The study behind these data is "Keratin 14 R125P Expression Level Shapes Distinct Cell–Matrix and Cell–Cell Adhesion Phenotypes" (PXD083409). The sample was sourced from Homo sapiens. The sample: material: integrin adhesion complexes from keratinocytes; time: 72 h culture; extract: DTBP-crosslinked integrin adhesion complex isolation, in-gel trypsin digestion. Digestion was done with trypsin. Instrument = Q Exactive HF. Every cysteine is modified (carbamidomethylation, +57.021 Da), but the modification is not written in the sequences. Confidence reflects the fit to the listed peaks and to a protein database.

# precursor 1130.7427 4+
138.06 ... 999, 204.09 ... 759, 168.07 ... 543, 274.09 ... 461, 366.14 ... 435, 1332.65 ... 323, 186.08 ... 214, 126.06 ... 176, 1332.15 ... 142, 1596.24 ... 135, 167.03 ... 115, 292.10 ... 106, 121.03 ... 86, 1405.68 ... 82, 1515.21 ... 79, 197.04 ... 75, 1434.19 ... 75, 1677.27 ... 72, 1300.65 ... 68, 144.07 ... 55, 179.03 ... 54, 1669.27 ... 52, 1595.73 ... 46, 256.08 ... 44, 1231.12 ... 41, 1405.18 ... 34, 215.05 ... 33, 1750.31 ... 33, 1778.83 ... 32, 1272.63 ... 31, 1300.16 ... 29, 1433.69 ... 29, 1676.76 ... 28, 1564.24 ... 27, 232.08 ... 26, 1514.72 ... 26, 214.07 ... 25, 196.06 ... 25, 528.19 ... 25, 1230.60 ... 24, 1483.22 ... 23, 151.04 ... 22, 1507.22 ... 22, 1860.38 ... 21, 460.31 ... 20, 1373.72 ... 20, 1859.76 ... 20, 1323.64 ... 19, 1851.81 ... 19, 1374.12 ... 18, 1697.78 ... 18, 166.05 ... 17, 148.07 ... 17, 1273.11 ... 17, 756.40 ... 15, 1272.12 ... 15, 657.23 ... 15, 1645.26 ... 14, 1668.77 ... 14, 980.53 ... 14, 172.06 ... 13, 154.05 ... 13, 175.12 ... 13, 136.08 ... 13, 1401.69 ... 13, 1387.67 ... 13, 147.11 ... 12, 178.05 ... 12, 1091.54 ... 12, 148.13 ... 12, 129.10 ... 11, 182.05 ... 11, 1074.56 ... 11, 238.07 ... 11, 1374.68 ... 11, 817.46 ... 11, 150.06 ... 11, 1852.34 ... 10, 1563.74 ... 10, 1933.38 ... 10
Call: SRAQEALSM[Oxidation]GN[Glycan:HexNAc4Hex5Fuc1NeuAc1]ATFYEVESILK - 90%
Elemental formula: C185H299N33O94S
Calculated monoisotopic mass: 4518.9352 Da
Mass error: +1.4 ppm
Source protein: Laminin subunit gamma-2 (LAMC2, Q13753)
Protein's organism: Homo sapiens
Precursor neutral mass: 4518.942 Da
Explained peaks:
* 129.10 = y1-H2O
* 136.08 = imm Y
* 138.06 = oxonium HexNAc fragment
* 144.07 = oxonium HexNAc fragment
* 147.11 = y1
* 168.07 = oxonium HexNAc-2H2O
* 186.08 = oxonium HexNAc-H2O
* 204.09 = oxonium HexNAc
* 274.09 = oxonium NeuAc-H2O
* 292.10 = oxonium NeuAc
* 366.14 = oxonium HexHexNAc
* 460.31 = y4
* 528.19 = oxonium Hex2HexNAc
* 657.23 = oxonium HexHexNAcNeuAc
* 756.40 = b7
* 817.46 = y7
* 980.53 = y8
* 1230.60 = Y0++
* 1332.15 = Y1++
* 1332.65 = Y1++ 13C
* 1405.18 = Y1+Fuc++
* 1405.68 = Y1+Fuc++ 13C
* 1433.69 = Y2++
* 1434.19 = Y2++ 13C
* 1514.72 = Y3++
* 1515.21 = Y3++ 13C
* 1595.73 = Y4++
* 1596.24 = Y4++ 13C
* 1676.76 = Y5++
* 1677.27 = Y5++ 13C